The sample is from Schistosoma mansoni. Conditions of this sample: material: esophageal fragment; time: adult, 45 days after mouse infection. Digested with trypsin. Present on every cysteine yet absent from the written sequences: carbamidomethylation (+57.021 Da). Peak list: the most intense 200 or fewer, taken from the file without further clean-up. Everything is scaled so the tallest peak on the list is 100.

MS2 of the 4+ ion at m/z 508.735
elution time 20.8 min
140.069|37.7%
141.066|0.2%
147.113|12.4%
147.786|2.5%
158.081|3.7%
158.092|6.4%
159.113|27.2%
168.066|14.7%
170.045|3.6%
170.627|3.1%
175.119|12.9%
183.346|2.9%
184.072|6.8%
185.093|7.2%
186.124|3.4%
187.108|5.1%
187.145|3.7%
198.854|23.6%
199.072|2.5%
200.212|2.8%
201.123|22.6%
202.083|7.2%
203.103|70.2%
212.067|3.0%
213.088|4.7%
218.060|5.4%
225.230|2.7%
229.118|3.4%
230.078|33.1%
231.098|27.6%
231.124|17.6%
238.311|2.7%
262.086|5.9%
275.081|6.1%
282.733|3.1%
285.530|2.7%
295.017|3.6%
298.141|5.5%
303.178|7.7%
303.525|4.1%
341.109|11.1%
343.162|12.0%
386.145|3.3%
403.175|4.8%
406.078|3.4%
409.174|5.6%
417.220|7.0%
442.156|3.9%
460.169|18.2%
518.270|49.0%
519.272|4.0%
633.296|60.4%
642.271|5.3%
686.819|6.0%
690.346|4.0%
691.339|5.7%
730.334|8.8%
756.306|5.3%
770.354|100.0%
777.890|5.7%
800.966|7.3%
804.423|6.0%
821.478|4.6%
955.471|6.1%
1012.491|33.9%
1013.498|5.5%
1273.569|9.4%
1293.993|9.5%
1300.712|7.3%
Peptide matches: {"TENDISVTCGGKHDTNAGR": "99%"}
Chemical formula: C79H130N28O33S; Monoisotopic mass: 2030.9076 Da; Bond coverage: 13 of 18; Protein: Voltage-dependent anion-selective channel,putative (G4M1U8); Residues: 33-51; Precursor neutral mass: 2030.911 Da; Residues whose order the peaks leave open: T1-E2, N3-D4, T8-C9, G11-K12, A17-G18
Labelled peaks:
- y1-NH3, 158.092
- int SV-CO, 159.113
- y1, 175.119
- int GK, 186.124
- int SV, 187.108
- int IS, 201.123
- int ND-CO, 202.083
- a2, 203.103
- b2-H2O, 213.088
- int CG, 218.060
- int DI, 229.118
- int ND, 230.078
- b2, 231.098
- int TC, 262.086
- int CGG, 275.081
- y3, 303.178
- int NDI, 343.162
- int CGGK, 403.175
- y4, 417.220
- b4-H2O, 442.156
- b4, 460.169
- y5, 518.270
- y5 M+1, 519.272
- y6, 633.296
- b6-H2O, 642.271
- y13^2, 686.819
- y14^2, 730.334
- y7, 770.354
- y9, 955.471
- y10, 1012.491
- y10 M+1, 1013.498
- y12, 1273.569